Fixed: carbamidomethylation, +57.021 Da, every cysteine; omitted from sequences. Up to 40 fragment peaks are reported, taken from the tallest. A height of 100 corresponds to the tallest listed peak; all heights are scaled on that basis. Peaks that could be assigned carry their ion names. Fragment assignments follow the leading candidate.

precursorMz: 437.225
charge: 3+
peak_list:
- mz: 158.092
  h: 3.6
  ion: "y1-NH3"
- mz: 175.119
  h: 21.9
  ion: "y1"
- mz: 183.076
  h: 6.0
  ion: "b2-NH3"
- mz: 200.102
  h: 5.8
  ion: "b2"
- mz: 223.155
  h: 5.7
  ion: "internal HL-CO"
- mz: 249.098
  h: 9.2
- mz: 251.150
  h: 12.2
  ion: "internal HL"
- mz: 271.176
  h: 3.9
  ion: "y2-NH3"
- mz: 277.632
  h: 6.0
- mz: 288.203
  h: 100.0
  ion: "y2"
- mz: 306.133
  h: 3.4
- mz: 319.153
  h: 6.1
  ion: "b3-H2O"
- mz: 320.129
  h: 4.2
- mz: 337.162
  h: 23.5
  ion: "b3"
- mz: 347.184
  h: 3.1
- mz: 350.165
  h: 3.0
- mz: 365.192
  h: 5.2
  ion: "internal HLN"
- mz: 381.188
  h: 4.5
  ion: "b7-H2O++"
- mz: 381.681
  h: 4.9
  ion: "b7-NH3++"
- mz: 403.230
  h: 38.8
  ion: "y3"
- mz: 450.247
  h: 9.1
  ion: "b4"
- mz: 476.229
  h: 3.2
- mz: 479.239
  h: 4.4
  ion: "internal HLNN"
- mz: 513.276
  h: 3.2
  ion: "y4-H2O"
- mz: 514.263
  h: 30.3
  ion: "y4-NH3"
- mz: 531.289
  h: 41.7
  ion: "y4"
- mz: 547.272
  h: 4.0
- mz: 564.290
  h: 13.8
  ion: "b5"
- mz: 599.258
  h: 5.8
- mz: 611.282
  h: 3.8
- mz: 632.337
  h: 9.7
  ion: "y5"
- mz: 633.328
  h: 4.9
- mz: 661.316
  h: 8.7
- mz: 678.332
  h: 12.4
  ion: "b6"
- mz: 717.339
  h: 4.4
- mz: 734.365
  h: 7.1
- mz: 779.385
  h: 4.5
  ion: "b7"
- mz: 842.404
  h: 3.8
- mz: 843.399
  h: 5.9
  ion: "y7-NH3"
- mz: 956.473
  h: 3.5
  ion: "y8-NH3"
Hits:
#1 AQHLNNTQDLR | confident, 99%
Chemical formula: C53H88N20O19
Theoretical neutral mass: 1308.6535 Da
Share of listed intensity explained: 84%
Neutral mass: 1308.653 Da
Residues the ladder does not order: A1-Q2

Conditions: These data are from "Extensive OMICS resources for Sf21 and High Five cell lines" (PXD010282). Species listed for the study: Spodoptera frugiperda and Trichoplusia ni. Sample details: strain: High Five; material: cells; extract: tryptic peptides, high pH reversed-phase prefractionated; method: MaxQuant Andromeda peak list, HCD FTMS. The digesting enzyme was trypsin. Fragment m/z values are singly charged equivalents where a charge could be assigned, and as recorded otherwise.